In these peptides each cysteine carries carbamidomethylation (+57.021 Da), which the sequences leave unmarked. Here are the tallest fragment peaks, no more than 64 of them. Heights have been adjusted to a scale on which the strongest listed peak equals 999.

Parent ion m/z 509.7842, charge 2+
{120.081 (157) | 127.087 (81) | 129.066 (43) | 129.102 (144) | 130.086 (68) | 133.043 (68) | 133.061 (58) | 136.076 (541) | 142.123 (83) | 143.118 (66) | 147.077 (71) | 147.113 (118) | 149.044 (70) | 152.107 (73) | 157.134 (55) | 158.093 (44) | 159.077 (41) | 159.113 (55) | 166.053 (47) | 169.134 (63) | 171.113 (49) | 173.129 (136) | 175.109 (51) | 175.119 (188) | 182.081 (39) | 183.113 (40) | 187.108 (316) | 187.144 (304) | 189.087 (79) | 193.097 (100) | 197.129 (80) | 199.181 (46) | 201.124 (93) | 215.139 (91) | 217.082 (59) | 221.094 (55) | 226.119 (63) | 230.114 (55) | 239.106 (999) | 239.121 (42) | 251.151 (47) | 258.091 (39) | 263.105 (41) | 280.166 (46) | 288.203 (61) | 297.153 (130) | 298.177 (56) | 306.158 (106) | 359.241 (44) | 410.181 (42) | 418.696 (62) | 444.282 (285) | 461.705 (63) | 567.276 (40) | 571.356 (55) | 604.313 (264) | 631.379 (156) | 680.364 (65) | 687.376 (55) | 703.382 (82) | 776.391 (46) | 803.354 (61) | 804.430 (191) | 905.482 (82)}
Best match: LTTVCPTVK - 0.99
Theoretical neutral mass: 1017.5529 Da
Precursor error: +1.0 ppm
Cleavages seen: 6 of 8
Neutral mass: 1017.554 Da
Order not fixed by the main ion series: P6-V8
Peak labels: y(1)+ = 147.11, y(4)+ = 444.28, y(5)+ = 604.31, y(6)+ = 703.38, y(7)+ = 804.43, y(8)+ = 905.48, b(2)+ = 215.14, y(1)-H2O+ = 129.10, y(1)-NH3+ = 130.09, b(2)-H2O+ = 197.13, b(3)-H2O+ = 298.18, a(2)+ = 187.14, immonium C(cam) = 133.04

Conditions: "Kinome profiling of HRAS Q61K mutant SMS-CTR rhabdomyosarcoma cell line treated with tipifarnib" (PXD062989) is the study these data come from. Sample origin: Homo sapiens. Recorded for this sample: strain: SMS-CTR; material: rhabdomyosarcoma cell line; genotype: HRAS Q61K mutant; extract: multiplexed kinase inhibitor bead enrichment. The protease here was trypsin. Tandem mass spectra were obtained on Q Exactive HF by means of HCD fragmentation.